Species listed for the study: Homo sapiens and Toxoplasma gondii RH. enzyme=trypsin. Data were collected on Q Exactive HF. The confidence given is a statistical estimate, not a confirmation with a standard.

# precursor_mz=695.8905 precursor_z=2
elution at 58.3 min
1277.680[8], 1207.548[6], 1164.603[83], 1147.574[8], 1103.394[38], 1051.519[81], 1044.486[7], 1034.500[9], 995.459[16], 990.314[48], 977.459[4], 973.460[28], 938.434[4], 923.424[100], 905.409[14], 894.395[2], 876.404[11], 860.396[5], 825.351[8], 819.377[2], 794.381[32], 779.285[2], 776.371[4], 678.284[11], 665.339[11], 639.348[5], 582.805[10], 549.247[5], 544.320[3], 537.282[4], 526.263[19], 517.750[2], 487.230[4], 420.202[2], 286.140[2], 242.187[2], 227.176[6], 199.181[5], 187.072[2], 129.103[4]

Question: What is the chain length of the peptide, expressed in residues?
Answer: It has 11 residues.

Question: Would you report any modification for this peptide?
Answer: None.

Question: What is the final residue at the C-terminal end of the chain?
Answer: Arginine, written R.

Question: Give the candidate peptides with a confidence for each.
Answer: ILLKEEQQFSR, near certain, 99%

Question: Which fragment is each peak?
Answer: 199.181 is a2, 227.176 is b2, 242.187 is internal LK, 517.750 is y8-NH3++, 526.263 is y8++, 537.282 is y4, 582.805 is y9++, 639.348 is y10++, 665.339 is y5, 776.371 is y6-H2O, 794.381 is y6, 905.409 is y7-H2O, 923.424 is y7, 1034.500 is y8-NH3, 1051.519 is y8, 1147.574 is y9-NH3, 1164.603 is y9, 1277.680 is y10

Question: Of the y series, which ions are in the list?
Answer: y4, y5, y6, y7, y8, y9 and y10.

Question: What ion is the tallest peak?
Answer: That peak, m/z 923.424, is y7: the last 7 residues (EEQQFSR), charge 1+.

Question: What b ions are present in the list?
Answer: b2.